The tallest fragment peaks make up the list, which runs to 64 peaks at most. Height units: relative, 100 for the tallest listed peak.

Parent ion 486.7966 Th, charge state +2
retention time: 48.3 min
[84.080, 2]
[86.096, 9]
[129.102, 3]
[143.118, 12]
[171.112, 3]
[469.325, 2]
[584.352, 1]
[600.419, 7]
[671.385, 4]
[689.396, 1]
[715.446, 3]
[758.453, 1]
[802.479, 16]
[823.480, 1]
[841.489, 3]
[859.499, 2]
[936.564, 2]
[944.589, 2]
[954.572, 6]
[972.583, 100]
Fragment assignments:
  689.396 y6
  802.479 y7 +L
  859.499 y8 +G
  171.112 b2 +IG
  129.102 y1-H2O
  469.325 y4-H2O
  584.352 y5-H2O
  671.385 y6-H2O
  841.489 y8-H2O
  143.118 a2
  972.583 p
  84.080 Imm-K-NH3
  86.096 Imm-L/I
Proposed peptide: IGLSDARLK (confidence 0.80); alternatively GLSDARLKL (confidence 0.10)
More than one sequence is compatible with the scan.
Neutral mass: 971.579 Da

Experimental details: The sample under study is from Homo sapiens. Sample conditions: run type: fraction series; strain: SK-N-MC expressing HLA-A*02:01; material: cells; health: Ewing sarcoma; treatment: untreated; extract: HLA class I peptides (bb7.2 immunoprecipitation); fraction: 10. Keep in mind that nobody digested this sample with a protease before measuring it. MS/MS acquired on Orbitrap Fusion.